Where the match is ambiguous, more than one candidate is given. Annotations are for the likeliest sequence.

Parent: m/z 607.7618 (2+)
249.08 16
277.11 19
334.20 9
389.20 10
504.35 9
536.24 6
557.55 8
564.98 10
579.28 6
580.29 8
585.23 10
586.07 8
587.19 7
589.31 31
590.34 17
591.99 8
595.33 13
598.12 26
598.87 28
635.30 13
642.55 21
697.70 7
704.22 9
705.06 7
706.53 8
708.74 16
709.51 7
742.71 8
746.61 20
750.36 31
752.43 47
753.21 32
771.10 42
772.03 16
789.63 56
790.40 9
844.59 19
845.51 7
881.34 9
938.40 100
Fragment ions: 249.08: a2, 277.11: b2, 334.20: b3, 389.20: y3, 504.35: y4, 580.29: b5, 598.87: p-H2O^2, 635.30: y5, 750.36: y6, 881.34: y7, 938.40: y8
Top hit: FEGMDMDTLR
Match confidence: 99%
Modifications: none
Molecular formula: C50H79N13O18S2
Calculated mass: 1213.5107 Da
Bonds covered: 6 of 9
Protein match: Alanine--tRNA ligase (alaS, Q18BE7)
Protein's organism: Clostridioides difficile
Observed mass: 1213.509 Da
Residues whose order the peaks leave open: F1-E2, T8-R10

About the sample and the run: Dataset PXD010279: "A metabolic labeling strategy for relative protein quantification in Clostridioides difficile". Sample species: Clostridioides difficile 630. Sample details: strain: 630Δerm; material: cells; extract: cytosolic protein fraction; medium: brain heart infusion (BHI) complex medium; time: late exponential phase; internal standard: 15N-labelled cells grown on 15N-CDCM. The enzyme used for digestion was trypsin. MS instrument: LTQ Orbitrap Velos | fragmentation: CID. The fragment scans are low resolution (about ±0.5 m/z).